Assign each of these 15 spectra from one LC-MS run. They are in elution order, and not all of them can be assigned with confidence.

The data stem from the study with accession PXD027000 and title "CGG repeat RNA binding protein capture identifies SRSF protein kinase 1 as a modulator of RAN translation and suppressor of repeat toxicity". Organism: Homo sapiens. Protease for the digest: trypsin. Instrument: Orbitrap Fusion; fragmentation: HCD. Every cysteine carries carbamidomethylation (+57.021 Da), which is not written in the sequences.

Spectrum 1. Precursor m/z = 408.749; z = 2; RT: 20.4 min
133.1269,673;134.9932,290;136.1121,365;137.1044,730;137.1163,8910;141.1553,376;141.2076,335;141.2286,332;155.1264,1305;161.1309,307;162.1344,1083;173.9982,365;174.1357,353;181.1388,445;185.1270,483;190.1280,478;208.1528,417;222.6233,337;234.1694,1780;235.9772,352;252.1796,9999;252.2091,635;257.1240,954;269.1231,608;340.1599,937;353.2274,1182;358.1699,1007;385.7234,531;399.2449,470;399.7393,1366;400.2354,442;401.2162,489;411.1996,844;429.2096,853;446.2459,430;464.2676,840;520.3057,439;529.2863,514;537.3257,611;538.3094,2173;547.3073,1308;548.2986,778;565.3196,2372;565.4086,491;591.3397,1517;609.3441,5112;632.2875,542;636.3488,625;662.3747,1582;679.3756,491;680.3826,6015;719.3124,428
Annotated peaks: 155.1264 y1 +K[+8.0142], 252.1796 y2 +P, 353.2274 y3 +T, 538.3094 y6 +GGA, 609.3441 y7 +A, 680.3826 y8 +A, 208.1528 b2 +K[+8.0142]A, 464.2676 b6, 565.3196 b7 +T, 662.3747 b8 +P, 137.1163 y1-H2O, 234.1694 y2-H2O, 520.3057 y6-H2O, 591.3397 y7-H2O, 547.3073 b7-H2O, 548.2986 b7-NH3, 537.3257 a7, 399.7393 precursor-H2O²⁺, 400.2354 precursor-NH3²⁺, 257.1240 int(AAGG)
Proposed peptide: K[+8.0142]AAGGATPK[+8.0142]
Assignment confidence: high
Competing matches: none found
Elemental formula: C22[13C]12H61N7[15N]4O11; Matched intensity: 74%; From protein: Histone H1.2 (H1-2, P16403)

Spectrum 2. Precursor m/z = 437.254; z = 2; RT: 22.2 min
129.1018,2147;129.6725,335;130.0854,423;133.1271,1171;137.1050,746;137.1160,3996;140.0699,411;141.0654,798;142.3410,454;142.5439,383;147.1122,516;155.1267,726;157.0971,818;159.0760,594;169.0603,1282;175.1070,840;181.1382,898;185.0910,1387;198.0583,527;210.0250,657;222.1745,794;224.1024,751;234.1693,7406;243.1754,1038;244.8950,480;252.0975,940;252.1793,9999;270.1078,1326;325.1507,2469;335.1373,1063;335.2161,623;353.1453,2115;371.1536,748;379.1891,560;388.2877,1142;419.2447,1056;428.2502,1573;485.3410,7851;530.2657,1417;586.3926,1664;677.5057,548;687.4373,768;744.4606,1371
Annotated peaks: 155.1267 y1 +K[+8.0142], 252.1793 y2 +P, 388.2877 y3 +K[+8.0142], 485.3410 y4 +P, 243.1754 y4²⁺, 586.3926 y5 +T, 687.4373 y6 +T, 744.4606 y7 +G, 137.1160 y1-H2O, 234.1693 y2-H2O, 335.2161 y6-H2O²⁺, 169.0603 b2-H2O, 270.1078 b3-H2O, 371.1536 b4-H2O, 159.0760 a2, 428.2502 precursor-H2O²⁺
Proposed peptide: EGTTPK[+8.0142]PK[+8.0142]
Assignment confidence: high
Competing matches: none found
Elemental formula: C25[13C]12H64N6[15N]4O13; Matched intensity: 63%; From protein: Large ribosomal subunit protein eL37 (RPL37, P61927)

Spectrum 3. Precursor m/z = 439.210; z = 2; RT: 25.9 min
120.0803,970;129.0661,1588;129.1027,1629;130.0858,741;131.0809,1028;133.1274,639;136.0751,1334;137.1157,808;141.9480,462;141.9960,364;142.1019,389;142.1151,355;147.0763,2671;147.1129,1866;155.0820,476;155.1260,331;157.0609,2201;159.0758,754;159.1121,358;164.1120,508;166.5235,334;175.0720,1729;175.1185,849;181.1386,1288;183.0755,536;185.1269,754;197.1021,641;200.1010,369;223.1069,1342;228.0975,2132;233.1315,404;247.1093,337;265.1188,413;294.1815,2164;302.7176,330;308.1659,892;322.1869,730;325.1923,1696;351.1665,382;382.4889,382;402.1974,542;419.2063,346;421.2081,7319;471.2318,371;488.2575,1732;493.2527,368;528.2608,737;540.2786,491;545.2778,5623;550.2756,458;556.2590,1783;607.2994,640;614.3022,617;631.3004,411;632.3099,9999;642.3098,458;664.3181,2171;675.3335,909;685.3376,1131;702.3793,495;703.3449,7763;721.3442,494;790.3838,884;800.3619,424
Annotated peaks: 181.1386 y1 +R[+6.0201], 325.1923 y3 +GS, 488.2575 y4 +Y, 545.2778 y5 +G, 632.3099 y6 +S, 703.3449 y7 +A, 790.3838 y8 +S, 175.0720 b2 +SS, 164.1120 y1-NH3, 308.1659 y3-NH3, 471.2318 y4-NH3, 528.2608 y5-NH3, 614.3022 y6-H2O, 685.3376 y7-H2O, 157.0609 b2-H2O, 228.0975 b3-H2O, 147.0763 a2, 131.0809 int(SA-CO), 159.0758 int(SA), 136.0751 immonium Y
Proposed peptide: SSASGYGSR[+6.0201]
Assignment confidence: high
Competing matches: none found
Elemental formula: C28[13C]6H54N12O15; Matched intensity: 54%; From protein: SAFB-like transcription modulator (SLTM, Q9NWH9)

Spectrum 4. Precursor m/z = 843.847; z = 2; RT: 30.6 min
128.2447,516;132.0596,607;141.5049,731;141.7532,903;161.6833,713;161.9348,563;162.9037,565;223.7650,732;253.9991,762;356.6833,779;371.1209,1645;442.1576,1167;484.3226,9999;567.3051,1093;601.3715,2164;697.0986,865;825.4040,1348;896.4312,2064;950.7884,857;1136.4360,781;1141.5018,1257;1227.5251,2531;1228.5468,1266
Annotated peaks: 567.3051 y6, 825.4040 y8 +EE, 896.4312 y9 +A, 1227.5251 y12 +SDE, 371.1209 b4-H2O, 442.1576 b5-H2O
Proposed peptide: ESDGASDEAEESGSQGK[+4.0251]
Assignment confidence: fairly high
Competing matches: none found
Elemental formula: C63H95[2H]4N19O35; Matched intensity: 29%; From protein: Protein phosphatase 1B (PPM1B, O75688)

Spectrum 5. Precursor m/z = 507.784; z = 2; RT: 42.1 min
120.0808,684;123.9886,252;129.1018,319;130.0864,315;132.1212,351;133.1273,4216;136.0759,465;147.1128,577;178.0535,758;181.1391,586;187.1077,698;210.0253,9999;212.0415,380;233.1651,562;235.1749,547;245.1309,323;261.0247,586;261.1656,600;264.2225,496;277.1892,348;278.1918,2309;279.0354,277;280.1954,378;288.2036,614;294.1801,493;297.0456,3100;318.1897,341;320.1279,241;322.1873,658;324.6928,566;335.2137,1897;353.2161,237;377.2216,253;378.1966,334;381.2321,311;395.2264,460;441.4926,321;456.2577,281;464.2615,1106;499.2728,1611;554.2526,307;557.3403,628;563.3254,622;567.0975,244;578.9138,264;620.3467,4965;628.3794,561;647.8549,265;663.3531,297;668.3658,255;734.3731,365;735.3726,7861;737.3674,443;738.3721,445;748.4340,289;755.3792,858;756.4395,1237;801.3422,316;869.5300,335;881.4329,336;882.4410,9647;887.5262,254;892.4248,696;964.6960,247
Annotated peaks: 181.1391 y1 +R[+6.0201], 278.1918 y2 +P, 335.2137 y3 +G, 563.3254 y5 +VE, 620.3467 y6 +G, 735.3726 y7 +D, 882.4410 y8 +F, 280.1954 b2 +K[+4.0251]F, 395.2264 b3 +D, 261.1656 y2-NH3, 318.1897 y3-NH3, 378.1966 b3-NH3, 499.2728 precursor-NH3²⁺, 120.0808 immonium F
Proposed peptide: K[+4.0251]FDGVEGPR[+6.0201]
Assignment confidence: high
Competing matches: none found
Elemental formula: C38[13C]6H65[2H]4N13O14; Matched intensity: 46%; From protein: La-related protein 1 (LARP1, Q6PKG0)

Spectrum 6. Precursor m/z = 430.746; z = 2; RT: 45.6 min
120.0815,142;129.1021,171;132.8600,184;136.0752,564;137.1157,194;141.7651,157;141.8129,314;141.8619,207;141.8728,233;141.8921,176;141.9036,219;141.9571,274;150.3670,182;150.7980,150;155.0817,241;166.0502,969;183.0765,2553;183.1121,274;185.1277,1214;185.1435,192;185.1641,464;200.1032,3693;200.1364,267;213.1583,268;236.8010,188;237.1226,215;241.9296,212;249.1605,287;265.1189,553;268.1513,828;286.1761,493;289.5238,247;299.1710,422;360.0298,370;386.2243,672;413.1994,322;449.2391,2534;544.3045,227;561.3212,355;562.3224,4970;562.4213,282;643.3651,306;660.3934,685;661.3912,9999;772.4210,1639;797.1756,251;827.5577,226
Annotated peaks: 185.1277 y1 +R[+10.0083], 286.1761 y2 +T, 449.2391 y3 +Y, 562.3224 y4 +I, 661.3912 y5 +V, 200.1032 b2 +AQ, 299.1710 b3 +V, 772.4210 y6-NH3, 386.2243 y6-H2O²⁺, 183.0765 b2-NH3, 185.1641 int(VI-CO), 213.1583 int(VI), 237.1226 int(YT-CO), 265.1189 int(YT), 136.0752 immonium Y
Proposed peptide: AQVIYTR[+10.0083]
Assignment confidence: high
Competing matches: none found
Elemental formula: C32[13C]6H63N7[15N]4O11; Matched intensity: 76%; From protein: Small ribosomal subunit protein eS25 (RPS25, P62851)

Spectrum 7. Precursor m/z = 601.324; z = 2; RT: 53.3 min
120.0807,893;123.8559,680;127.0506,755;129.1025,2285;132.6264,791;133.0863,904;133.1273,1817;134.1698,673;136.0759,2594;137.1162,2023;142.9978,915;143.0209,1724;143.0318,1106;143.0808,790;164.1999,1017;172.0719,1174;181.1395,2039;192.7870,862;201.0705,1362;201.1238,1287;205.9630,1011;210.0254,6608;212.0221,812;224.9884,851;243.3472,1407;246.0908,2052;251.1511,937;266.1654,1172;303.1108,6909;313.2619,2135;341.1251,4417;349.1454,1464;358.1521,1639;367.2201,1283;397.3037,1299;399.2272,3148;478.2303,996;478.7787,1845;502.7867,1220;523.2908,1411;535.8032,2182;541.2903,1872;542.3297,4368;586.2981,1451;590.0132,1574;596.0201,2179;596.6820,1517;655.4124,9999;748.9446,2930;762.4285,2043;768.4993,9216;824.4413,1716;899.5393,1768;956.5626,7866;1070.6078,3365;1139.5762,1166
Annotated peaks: 313.2619 y2 +R[+6.0201]K[+4.0251], 542.3297 y4 +ND, 655.4124 y5 +L, 768.4993 y6 +L, 899.5393 y7 +M, 956.5626 y8 +G, 478.7787 y8²⁺, 1070.6078 y9 +N, 535.8032 y9²⁺, 246.0908 b2 +MN, 303.1108 b3 +G, 133.1273 y1-H2O, 172.0719 int(NG)
Proposed peptide: MNGMLLNDR[+6.0201]K[+4.0251]
Assignment confidence: high
Competing matches: none found
Elemental formula: C42[13C]6H82[2H]4N16O15S2; Matched intensity: 44%

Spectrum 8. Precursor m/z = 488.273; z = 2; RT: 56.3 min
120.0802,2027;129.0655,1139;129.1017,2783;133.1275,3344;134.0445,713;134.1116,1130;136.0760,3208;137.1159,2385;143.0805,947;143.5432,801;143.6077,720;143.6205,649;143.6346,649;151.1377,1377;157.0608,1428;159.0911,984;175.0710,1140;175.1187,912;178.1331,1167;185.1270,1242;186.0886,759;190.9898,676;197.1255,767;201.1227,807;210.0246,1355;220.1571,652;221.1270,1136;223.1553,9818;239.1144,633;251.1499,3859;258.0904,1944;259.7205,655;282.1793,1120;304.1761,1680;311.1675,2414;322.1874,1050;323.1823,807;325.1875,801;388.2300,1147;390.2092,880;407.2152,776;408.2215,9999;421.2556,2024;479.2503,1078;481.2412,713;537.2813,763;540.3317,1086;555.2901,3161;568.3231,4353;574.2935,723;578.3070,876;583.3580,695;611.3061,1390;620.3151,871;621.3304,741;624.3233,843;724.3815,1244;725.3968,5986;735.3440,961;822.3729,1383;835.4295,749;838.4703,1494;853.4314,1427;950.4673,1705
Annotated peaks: 151.1377 y1 +K[+4.0251], 311.1675 y2 +C, 408.2215 y3 +P, 555.2901 y4 +F, 725.3968 y6 +AV, 251.1499 b2 +HI, 322.1874 b3 +A, 421.2556 b4 +V, 568.3231 b5 +F, 133.1275 y1-H2O, 134.1116 y1-NH3, 390.2092 y3-H2O, 537.2813 y4-H2O, 304.1761 b3-H2O, 223.1553 a2, 540.3317 a5, 185.1270 int(IA), 258.0904 int(PC), 120.0802 immonium F
Proposed peptide: HIAVFPCK[+4.0251]
Assignment confidence: high
Competing matches: none found
Elemental formula: C45H66[2H]4N12O10S; Matched intensity: 54%; From protein: Eukaryotic translation initiation factor 5B (EIF5B, O60841)

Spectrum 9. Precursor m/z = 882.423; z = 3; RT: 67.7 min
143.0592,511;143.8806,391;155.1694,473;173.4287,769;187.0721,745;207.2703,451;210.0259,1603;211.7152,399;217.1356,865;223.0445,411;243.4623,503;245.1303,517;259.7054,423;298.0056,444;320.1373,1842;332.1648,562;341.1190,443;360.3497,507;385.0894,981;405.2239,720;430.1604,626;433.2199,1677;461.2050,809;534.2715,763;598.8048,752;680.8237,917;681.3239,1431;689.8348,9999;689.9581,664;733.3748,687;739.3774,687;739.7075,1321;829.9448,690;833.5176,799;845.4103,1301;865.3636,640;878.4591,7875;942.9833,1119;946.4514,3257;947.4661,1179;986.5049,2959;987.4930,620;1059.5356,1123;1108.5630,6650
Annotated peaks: 829.9448 y16²⁺, 878.4591 y17²⁺ +P, 942.9833 y18²⁺ +E, 986.5049 y19²⁺ +S, 1108.5630 y21²⁺ +PF, 187.0721 b2 +GE, 430.1604 b5 +GDA, 332.1648 int(PFS), 461.2050 int(PFSE)
Proposed peptide: GEGDAPFSEPGTTSTQR[+6.0201]PSSPETATK[+4.0251]
Assignment confidence: low
Competing matches: none found

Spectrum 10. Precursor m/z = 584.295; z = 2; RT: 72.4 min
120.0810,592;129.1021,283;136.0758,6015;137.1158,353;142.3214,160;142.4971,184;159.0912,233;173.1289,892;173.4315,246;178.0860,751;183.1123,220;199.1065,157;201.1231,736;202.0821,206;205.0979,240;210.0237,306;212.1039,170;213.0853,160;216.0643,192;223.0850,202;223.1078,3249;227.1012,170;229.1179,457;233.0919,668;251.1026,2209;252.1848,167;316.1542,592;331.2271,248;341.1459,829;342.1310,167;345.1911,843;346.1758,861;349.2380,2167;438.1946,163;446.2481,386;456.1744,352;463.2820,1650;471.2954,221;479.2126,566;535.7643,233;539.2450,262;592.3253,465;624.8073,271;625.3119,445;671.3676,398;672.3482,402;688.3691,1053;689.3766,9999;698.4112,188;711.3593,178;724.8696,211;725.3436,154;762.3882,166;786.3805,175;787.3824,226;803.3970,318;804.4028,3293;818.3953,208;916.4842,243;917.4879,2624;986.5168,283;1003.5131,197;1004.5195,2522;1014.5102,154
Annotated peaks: 252.1848 y2 +TK[+4.0251], 349.2380 y3 +P, 463.2820 y4 +N, 592.3253 y5 +E, 689.3766 y6 +P, 345.1911 y6²⁺, 804.4028 y7 +D, 917.4879 y8 +L, 1004.5195 y9 +S, 251.1026 b2 +YS, 479.2126 b4 +LD, 331.2271 y3-H2O, 671.3676 y6-H2O, 672.3482 y6-NH3, 787.3824 y7-NH3, 986.5168 y9-H2O, 233.0919 b2-H2O, 346.1758 b3-H2O, 223.1078 a2, 173.1289 int(SL-CO), 183.1123 int(SL-H2O), 199.1065 int(PT), 201.1231 int(SL), 212.1039 int(NP), 213.0853 int(DP), 227.1012 int(PE), 229.1179 int(LD), 341.1459 int(PEN), 342.1310 int(DPE), 438.1946 int(PENP), 456.1744 int(DPEN), 539.2450 int(PENPT), 136.0758 immonium Y
Proposed peptide: YSLDPENPTK[+4.0251]
Assignment confidence: high
Competing matches: none found
Elemental formula: C51H74[2H]4N12O19; Matched intensity: 82%; From protein: Large ribosomal subunit protein uL22 (RPL17, P18621)

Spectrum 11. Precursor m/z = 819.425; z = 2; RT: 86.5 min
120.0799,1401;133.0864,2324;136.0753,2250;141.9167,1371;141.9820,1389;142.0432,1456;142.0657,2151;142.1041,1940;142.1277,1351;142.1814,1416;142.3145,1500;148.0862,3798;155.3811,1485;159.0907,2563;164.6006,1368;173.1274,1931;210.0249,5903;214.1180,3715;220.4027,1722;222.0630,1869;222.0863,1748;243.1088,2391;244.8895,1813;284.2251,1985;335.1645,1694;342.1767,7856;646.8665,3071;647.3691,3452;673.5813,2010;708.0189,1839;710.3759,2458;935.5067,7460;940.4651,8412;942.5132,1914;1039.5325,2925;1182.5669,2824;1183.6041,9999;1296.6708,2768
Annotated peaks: 710.3759 y6, 940.4651 y8 +TE, 1039.5325 y9 +V, 1296.6708 y12 +IGS, 214.1180 b2 +VN, 342.1767 b3 +Q
Proposed peptide: VNQIGSVTESLQACK[+4.0251]
Assignment confidence: medium
Competing matches: VNQIGSVTESIQACK[+4.0251] (very low)

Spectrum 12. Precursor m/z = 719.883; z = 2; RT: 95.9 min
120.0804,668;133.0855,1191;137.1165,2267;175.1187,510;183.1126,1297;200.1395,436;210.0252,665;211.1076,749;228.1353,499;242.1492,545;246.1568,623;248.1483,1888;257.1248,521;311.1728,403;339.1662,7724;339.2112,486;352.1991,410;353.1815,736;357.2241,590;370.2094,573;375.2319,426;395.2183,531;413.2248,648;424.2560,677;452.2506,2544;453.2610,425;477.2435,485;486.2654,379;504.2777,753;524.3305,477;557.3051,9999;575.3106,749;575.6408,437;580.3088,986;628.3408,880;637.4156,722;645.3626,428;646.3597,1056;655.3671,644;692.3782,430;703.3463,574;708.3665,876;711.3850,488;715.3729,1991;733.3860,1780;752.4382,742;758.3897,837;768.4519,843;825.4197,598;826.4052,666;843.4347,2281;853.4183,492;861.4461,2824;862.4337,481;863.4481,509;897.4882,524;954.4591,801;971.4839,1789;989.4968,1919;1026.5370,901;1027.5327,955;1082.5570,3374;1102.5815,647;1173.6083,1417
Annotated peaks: 524.3305 y4, 637.4156 y5 +I, 768.4519 y6 +M, 897.4882 y7 +E, 1026.5370 y8 +E, 1173.6083 y9 +F, 655.3671 y10²⁺ +K[+8.0142], 413.2248 b3 +EK[+8.0142]F, 137.1165 y1-H2O, 646.3597 y10-H2O²⁺, 248.1483 b2-H2O, 395.2183 b3-H2O, 120.0804 immonium F, 1027.5327 y8+i
Proposed peptide: EK[+8.0142]FEEMIQQIK[+8.0142]
Assignment confidence: fairly high
Competing matches: none found
Elemental formula: C51[13C]12H103N11[15N]4O20S; Matched intensity: 18%; From protein: T-complex protein 1 subunit epsilon (CCT5, P48643)

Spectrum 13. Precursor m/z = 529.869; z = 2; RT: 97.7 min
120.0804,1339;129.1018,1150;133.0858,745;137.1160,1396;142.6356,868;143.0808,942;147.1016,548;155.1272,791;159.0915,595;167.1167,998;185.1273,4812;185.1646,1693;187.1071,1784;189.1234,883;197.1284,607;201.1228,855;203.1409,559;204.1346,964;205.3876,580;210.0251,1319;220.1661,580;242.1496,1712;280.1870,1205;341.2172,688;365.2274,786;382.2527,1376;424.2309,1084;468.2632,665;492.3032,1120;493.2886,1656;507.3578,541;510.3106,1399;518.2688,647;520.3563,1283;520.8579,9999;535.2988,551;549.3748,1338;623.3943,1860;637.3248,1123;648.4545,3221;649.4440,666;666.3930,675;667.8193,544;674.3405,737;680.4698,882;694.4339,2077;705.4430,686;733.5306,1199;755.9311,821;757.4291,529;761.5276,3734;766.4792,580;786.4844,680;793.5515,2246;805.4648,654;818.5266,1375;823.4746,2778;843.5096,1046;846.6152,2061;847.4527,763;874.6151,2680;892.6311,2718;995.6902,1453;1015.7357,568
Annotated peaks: 185.1273 y1 +R[+10.0083], 680.4698 y6, 793.5515 y7 +L, 892.6311 y8 +V, 549.3748 b5, 761.5276 b7 +VL, 874.6151 b8 +L, 167.1167 y1-H2O, 733.5306 a7, 846.6152 a8, 520.8579 precursor-H2O²⁺
Proposed peptide: R[+10.0083]VLGLVLLR[+10.0083]
Assignment confidence: high
Competing matches: none found
Elemental formula: C36[13C]12H91N7[15N]8O10; Matched intensity: 37%

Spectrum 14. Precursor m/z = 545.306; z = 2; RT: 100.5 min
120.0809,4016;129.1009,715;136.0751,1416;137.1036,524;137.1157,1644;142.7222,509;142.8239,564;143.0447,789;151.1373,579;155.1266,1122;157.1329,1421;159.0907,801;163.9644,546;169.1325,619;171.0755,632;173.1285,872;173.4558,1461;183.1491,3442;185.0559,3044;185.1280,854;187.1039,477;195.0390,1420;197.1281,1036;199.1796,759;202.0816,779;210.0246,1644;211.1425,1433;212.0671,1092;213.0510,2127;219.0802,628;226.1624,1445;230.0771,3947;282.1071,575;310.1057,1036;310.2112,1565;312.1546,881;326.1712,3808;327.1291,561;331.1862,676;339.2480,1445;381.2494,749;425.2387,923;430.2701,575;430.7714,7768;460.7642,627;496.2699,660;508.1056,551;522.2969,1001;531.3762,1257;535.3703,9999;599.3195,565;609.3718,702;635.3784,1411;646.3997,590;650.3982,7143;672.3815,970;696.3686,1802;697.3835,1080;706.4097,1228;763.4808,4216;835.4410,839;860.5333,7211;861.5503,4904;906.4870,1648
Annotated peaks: 155.1266 y1 +K[+8.0142], 226.1624 y2 +A, 339.2480 y3 +L, 535.3703 y5 +PV, 650.3982 y6 +D, 763.4808 y7 +L, 860.5333 y8 +P, 430.7714 y8²⁺, 230.0771 b2 +DN, 327.1291 b3 +P, 137.1157 y1-H2O, 212.0671 b2-H2O, 213.0510 b2-NH3, 310.1057 b3-NH3, 202.0816 a2, 157.1329 int(LA-CO), 169.1325 int(PV-CO), 183.1491 int(PL-CO), 185.1280 int(LA), 197.1281 int(PV), 211.1425 int(PL), 310.2112 int(PVL), 312.1546 int(DPV), 326.1712 int(PLD), 381.2494 int(PVLA), 425.2387 int(LDPV), 635.3784 int(PLDPVL)
Proposed peptide: DNPLDPVLAK[+8.0142]
Assignment confidence: high
Competing matches: none found
Elemental formula: C42[13C]6H80N10[15N]2O16; Matched intensity: 63%; From protein: Leucine-rich repeat-containing protein 59 (LRRC59, Q96AG4)

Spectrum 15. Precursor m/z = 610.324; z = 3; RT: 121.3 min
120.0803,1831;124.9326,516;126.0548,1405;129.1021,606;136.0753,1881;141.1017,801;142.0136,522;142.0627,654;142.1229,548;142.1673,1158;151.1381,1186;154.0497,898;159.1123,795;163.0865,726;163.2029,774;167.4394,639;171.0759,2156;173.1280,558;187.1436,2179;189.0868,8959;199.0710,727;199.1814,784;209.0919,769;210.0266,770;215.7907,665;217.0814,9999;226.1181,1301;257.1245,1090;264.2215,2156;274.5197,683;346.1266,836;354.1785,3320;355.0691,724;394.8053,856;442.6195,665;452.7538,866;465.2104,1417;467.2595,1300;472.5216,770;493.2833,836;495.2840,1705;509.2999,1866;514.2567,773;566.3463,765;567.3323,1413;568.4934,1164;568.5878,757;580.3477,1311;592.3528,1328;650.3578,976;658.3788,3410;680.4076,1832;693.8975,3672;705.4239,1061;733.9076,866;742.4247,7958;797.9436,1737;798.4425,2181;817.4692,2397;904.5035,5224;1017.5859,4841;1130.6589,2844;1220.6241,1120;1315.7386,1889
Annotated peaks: 151.1381 y1 +K[+4.0251], 264.2215 y2 +L, 567.3323 y5 +SSE, 680.4076 y6 +L, 817.4692 y7 +H, 904.5035 y8 +S, 452.7538 y8²⁺, 1017.5859 y9 +L, 509.2999 y9²⁺, 1130.6589 y10 +I, 1315.7386 y12 +GQ, 658.3788 y12²⁺, 693.8975 y13²⁺ +A, 742.4247 y14²⁺ +P, 495.2840 y14³⁺, 217.0814 b2 +SE, 346.1266 b3 +E, 733.9076 y14-NH3²⁺, 797.9436 y15-H2O²⁺, 199.0710 b2-H2O, 189.0868 a2, 226.1181 int(PAG), 257.1245 int(AGQ), 354.1785 int(PAGQ), 467.2595 int(PAGQI), 580.3477 int(PAGQIL), 798.4425 y15-H2O²⁺+i
Proposed peptide: SEEPAGQILSHLSSELK[+4.0251]
Assignment confidence: high
Competing matches: none found
Elemental formula: C78H125[2H]4N21O29; Matched intensity: 68%; From protein: Serine/arginine repetitive matrix protein 2 (SRRM2, Q9UQ35)